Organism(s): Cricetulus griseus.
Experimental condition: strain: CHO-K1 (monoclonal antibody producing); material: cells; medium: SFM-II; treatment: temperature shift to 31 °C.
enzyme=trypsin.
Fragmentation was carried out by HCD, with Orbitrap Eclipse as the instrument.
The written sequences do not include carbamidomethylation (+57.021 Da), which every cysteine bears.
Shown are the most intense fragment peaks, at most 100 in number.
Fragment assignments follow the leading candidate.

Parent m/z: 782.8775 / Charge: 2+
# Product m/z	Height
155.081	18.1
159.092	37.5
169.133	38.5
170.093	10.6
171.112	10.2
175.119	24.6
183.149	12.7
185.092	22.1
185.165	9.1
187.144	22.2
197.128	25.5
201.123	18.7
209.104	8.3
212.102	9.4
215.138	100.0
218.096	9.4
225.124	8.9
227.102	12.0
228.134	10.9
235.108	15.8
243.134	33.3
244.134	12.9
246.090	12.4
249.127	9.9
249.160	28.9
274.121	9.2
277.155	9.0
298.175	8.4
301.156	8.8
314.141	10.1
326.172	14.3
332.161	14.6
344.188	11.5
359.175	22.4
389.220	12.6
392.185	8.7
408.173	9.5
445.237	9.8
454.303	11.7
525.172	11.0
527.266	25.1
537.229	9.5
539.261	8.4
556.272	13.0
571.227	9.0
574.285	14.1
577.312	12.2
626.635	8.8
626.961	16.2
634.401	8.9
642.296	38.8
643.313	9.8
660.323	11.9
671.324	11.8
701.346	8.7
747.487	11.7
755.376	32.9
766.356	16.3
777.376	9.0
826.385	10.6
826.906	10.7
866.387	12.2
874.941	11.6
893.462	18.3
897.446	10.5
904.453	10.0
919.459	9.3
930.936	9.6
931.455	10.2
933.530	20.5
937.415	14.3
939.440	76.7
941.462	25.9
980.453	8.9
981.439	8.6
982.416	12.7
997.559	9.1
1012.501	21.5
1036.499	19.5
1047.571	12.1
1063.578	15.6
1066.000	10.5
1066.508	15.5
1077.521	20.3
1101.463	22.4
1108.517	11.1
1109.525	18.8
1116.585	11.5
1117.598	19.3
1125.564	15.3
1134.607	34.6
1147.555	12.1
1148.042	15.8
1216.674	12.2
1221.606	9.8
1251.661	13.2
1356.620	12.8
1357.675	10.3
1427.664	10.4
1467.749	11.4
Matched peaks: y5 (642.30); immonium W (159.09); y6 (755.38); y7 (941.46); y4 (527.27); y1 (175.12); y8 (1012.50); y9 (1125.56); y12 (1427.66); b2 (209.10)
Call: HACALAWLDTHNR [0.90]
Modifications: only the fixed ones
Molecular formula: C67H101N23O19S
Mass error: +2.5 ppm
Explained intensity: 15%
Precursor neutral mass: 1563.740 Da
Order not shown by the fragments: C3-A4, T10-N12